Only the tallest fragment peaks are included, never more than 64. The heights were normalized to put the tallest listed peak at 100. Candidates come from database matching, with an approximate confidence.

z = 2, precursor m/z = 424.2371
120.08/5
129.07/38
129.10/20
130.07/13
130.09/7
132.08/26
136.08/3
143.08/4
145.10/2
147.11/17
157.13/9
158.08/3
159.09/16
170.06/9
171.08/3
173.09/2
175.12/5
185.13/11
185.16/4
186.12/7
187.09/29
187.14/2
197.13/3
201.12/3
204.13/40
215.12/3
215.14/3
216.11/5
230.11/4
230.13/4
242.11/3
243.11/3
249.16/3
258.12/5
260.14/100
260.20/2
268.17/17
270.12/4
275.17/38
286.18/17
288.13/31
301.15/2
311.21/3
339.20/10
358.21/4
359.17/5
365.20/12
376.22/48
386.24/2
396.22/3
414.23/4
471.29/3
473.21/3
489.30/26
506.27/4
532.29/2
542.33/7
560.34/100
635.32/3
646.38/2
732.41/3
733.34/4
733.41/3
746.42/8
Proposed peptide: TWALTAGK
Certainty: secure, 99%
Formula: C39H62N10O11; Theoretical neutral mass: 846.4600 Da; Precursor error: -0.4 ppm; Intensity explained: 78%; Cleavages seen: 7 of 7
Interpreted peaks:
120.08/5 unassigned
129.07/38 int(AG)
129.10/20 y1-H2O
130.07/13 unassigned
130.09/7 y1-NH3
132.08/26 unassigned
136.08/3 unassigned
143.08/4 unassigned
145.10/2 int(TA-CO)
147.11/17 y1
157.13/9 int(AL-CO)
158.08/3 unassigned
159.09/16 W immonium
170.06/9 unassigned
171.08/3 unassigned
173.09/2 int(TA)
175.12/5 unassigned
185.13/11 int(AL)
185.16/4 unassigned
186.12/7 y2-H2O
187.09/29 unassigned
187.14/2 int(LT-CO)
197.13/3 int(LT-H2O)
201.12/3 unassigned
204.13/40 y2
215.12/3 unassigned
215.14/3 int(LT)
216.11/5 unassigned
230.11/4 int(TAG)
230.13/4 int(WA-CO)
242.11/3 unassigned
243.11/3 unassigned
249.16/3 unassigned
258.12/5 int(WA)
260.14/100 a2
260.20/2 unassigned
268.17/17 int(ALT-H2O)
270.12/4 b2-H2O
275.17/38 y3
286.18/17 int(ALT)
288.13/31 b2
301.15/2 unassigned
311.21/3 unassigned
339.20/10 unassigned
358.21/4 y4-H2O
359.17/5 b3
365.20/12 y7-NH3(2+)
376.22/48 y4
386.24/2 unassigned
396.22/3 unassigned
414.23/4 unassigned
471.29/3 y5-H2O
473.21/3 unassigned
489.30/26 y5
506.27/4 unassigned
532.29/2 unassigned
542.33/7 y6-H2O
560.34/100 y6
635.32/3 unassigned
646.38/2 unassigned
732.41/3 unassigned
733.34/4 unassigned
733.41/3 unassigned
746.42/8 y7

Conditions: The sample was prepared from Homo sapiens. Experimental condition: clinical group: histologically normal; time: adult; material: testis; extract: basic reversed-phase peptide fractionation; method: basic reversed-phase fractionation, LTQ Orbitrap Elite; fraction: 14. Protease: trypsin. Fragmentation | HCD.